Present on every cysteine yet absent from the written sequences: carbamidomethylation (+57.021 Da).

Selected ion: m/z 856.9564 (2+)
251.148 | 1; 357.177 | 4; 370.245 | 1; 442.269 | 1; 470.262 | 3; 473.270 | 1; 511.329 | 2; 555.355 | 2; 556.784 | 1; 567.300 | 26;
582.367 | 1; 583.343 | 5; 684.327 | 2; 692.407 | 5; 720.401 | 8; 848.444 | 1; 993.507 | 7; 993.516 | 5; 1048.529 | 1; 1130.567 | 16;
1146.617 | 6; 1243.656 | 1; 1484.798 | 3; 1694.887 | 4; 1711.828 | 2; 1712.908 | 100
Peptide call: LDQLLHPTIDPSAHR
Chance of being right: 99%
Other candidates: none found
Formula: C75H121N23O23 | Theoretical neutral mass: 1711.9006 Da | Mass error: -1.4 ppm | Cleavages seen: 7 of 14 | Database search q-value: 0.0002 | Taxon: Caulobacter vibrioides | Precursor neutral mass: 1711.898 Da
Peak labels: 357.177 b3; 442.269 a4; 470.262 b4; 556.784 y10-H2O²⁺; 567.300 y5; 583.343 b5; 692.407 a6; 720.401 b6; 848.444 parent-NH3²⁺; 993.507 y9; 1130.567 y10; 1146.617 b10; 1243.656 b11; 1484.798 y13; 1712.908 parent

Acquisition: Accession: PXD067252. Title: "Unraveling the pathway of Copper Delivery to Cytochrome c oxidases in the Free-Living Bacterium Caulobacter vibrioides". Sampled organism(s): Caulobacter vibrioides NA1000. Experimental condition: strain: NA1000; material: whole cells. Proteins were subjected to digestion with trypsin. Instrument used: timsTOF Pro.